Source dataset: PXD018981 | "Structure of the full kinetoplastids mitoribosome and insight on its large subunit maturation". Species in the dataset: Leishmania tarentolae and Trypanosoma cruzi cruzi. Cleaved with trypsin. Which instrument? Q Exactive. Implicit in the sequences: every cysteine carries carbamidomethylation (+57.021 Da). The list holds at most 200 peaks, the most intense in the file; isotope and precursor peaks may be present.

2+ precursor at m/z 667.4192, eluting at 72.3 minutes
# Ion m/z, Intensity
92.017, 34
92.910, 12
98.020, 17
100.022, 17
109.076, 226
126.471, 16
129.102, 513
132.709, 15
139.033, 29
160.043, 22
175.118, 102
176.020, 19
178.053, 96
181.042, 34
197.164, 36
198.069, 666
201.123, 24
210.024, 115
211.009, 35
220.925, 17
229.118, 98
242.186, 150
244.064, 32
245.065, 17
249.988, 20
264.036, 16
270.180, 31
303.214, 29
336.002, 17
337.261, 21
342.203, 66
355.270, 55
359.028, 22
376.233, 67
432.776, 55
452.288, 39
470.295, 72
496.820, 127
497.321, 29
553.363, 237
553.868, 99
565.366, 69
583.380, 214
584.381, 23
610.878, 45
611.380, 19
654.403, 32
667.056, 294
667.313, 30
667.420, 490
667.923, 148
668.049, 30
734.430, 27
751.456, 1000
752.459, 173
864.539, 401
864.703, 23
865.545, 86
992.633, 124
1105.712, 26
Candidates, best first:
- LDIKLPTHIKR	near certain, 99%
Modifications: none
Calculated mass: 1332.8242 Da
Error: -0.2 ppm
Bond coverage: 9 of 10
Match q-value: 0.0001
Observed mass: 1332.824 Da
Residues the ladder does not order: H8-I9
Peak annotations:
y1 175.12
y2 303.21
y4 553.36
y5 654.40
y6 751.46
y6(2+) 376.23
y7 864.54
y7(2+) 432.78
y8 992.63
y8(2+) 496.82
y9 1105.71
y10(2+) 610.88
b2 229.12
b3 342.20
b4 470.30
b5 583.38
y6-NH3 734.43
b4-H2O 452.29
b5-H2O 565.37
a2 201.12
precursor(2+) 667.42
int(IK) 242.19
int(IKL) 355.27
y8(2+) M+1 497.32
b5 M+1 584.38
y10(2+) M+1 611.38
precursor(2+) M+1 667.92
y6 M+1 752.46
y7 M+1 865.55